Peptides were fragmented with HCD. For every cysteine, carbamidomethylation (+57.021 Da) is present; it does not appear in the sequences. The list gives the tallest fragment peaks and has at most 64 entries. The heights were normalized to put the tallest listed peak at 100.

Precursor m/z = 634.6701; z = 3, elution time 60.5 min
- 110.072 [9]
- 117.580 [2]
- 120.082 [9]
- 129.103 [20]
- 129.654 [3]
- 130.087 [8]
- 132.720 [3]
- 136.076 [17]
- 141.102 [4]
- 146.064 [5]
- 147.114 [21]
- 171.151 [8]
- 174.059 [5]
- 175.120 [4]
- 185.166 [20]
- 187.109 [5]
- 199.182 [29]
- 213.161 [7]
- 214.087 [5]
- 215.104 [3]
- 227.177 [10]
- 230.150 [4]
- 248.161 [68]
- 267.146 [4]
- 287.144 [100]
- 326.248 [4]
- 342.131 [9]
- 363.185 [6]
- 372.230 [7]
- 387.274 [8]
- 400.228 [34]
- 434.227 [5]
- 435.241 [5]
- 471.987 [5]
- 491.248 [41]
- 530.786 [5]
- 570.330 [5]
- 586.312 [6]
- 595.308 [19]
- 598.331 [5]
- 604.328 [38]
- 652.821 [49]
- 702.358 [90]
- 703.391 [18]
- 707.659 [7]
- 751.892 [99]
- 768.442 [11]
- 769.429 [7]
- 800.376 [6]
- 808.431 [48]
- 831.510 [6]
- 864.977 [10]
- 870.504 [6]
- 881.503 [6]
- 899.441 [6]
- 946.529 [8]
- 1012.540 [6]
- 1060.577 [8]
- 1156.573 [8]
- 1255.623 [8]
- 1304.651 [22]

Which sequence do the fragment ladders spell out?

The neutral mass calculated from the precursor m/z 634.6701 and charge 3+ is 1900.988 Da.

y series (read from the C-terminus; start 19.018, water plus a proton):
y1 147.114: +128.096 = K
y2 248.161: +101.047 = T
y3 363.185: +115.024 = D
y4 434.227: +71.042 = A
y5 491.248: +57.021 = G
y6 604.328: +113.080 = L/I
y7 703.391: +99.063 = V
y9 946.529: +243.138 = a gap consistent with D + K, or R + S
y10 1060.577: +114.048 = N
y12 1304.651: +244.074 = a gap consistent with D + E, or M(+15.99) + P
How far from the last y ion to MH+? 597.34 = an unread stretch

b fragments, read from the N-terminus, starting with one proton (1.007):
b1 174.059: +173.052 = M with the terminal +42.01
b2 287.144: +113.085 = L/I
b3 400.228: +113.084 = L/I

Given the precursor mass, the b ion at 400.228 and the y ion at 1304.651 break bonds that are 198.12 apart: a mass that would fit V + V

Combined: (+42.01)-MLL<198.12><244.074>N<243.138>VLGADTK. These steps give only the mass of each gap. L stands for leucine or isoleucine, which have the same mass.

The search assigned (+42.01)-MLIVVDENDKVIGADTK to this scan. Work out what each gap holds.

VV accounts for the 198.12 gap (calc. 198.137).
DE accounts for the 244.074 gap (calc. 244.070).
DK accounts for the 243.138 gap (calc. 243.122).
Calculated mass 1900.982 Da; observed 1900.988 Da.

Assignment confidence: 0.99
Fragment matches: y1-18 = 129.103; y1-17 = 130.087; a1 = 146.064; y1 = 147.114; b1 = 174.059; internal IV-28 = 185.166; internal VD-28 = 187.109; internal LI-28 = 199.182; internal IV = 213.161; internal VD = 215.104; internal LI = 227.177; y2-18 = 230.150; y2 = 248.161; b2 = 287.144; internal LIV = 326.248; y3 = 363.185; a3 = 372.230; b3 = 400.228; y4 = 434.227; y5 = 491.248; y10^2 = 530.786; y6-18 = 586.312; y11^2 = 595.308; y6 = 604.328; y12^2 = 652.821; y13^2 = 702.358; y7 = 703.391; y14^2 = 751.892; y15^2 = 808.431; y8 = 831.510; y16^2 = 864.977; y9 = 946.529; y10 = 1060.577; y12 = 1304.651